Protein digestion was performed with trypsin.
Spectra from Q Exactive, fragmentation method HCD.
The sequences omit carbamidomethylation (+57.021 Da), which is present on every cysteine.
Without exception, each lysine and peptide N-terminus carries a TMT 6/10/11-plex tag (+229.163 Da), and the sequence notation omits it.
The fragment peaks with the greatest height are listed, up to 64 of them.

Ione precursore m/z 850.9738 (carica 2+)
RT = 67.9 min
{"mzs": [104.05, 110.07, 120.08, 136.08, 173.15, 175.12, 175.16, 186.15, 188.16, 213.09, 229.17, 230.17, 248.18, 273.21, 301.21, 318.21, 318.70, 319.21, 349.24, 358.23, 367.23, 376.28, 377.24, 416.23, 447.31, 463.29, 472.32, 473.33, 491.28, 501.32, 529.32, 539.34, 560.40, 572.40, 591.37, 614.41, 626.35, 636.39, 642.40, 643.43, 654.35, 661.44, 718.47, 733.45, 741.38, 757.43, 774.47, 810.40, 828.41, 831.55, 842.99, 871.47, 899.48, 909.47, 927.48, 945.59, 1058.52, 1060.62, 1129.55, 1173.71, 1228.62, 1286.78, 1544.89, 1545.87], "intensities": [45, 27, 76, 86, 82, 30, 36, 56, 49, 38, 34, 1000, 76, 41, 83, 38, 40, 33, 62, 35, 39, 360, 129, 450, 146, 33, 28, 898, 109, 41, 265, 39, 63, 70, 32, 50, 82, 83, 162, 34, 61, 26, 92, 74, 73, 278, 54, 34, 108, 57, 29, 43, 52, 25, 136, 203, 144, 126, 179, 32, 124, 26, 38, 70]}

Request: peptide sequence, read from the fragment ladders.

The precursor sits at m/z 850.9738 with charge 2+, so the neutral mass is 1699.933 Da.

The y series is read from the C-terminus and starts from water plus a proton (19.018):
y1 376.28: +357.26 = K(+229.16)
y2 473.33: +97.05 = P
y3 572.40: +99.07 = V
y4 643.43: +71.03 = A
y5 774.47: +131.04 = M
Remaining mass between the last y ion and MH+: 926.47 = an unassigned stretch

b ladder, starting at 1.007 for a proton, read from the N-terminus:
b1 377.24: +376.23 = F with the terminal +229.16
b2 491.28: +114.04 = N
b3 654.35: +163.07 = Y
b4 741.38: +87.03 = S
b5 828.41: +87.03 = S
b6 927.48: +99.07 = V
b7 1058.52: +131.04 = M
b8 1129.55: +71.03 = A
b9 1228.62: +99.07 = V
Spacing between the final b ion and MH+ minus water: 454.31 = tentatively K(+229.16) + P, order unknown

Matched to FNYSSVMAVPK, 1699.937 Da calc.

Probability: 99%
Peaks accounted for:
y1+	376.28
y2+	473.33
y3+	572.40
y4+	643.43
y5+	774.47
b1+	377.24
b2+	491.28
b3+	654.35
b4+	741.38
b5+	828.41
b6+	927.48
b7+	1058.52
b8+	1129.55
b9+	1228.62
b5-H2O+	810.40
b6-H2O+	909.47
a1+	349.24
a2+	463.29
a3+	626.35
a6+	899.48
imm M	104.05
imm F	120.08
imm Y	136.08
cleaved tag	230.17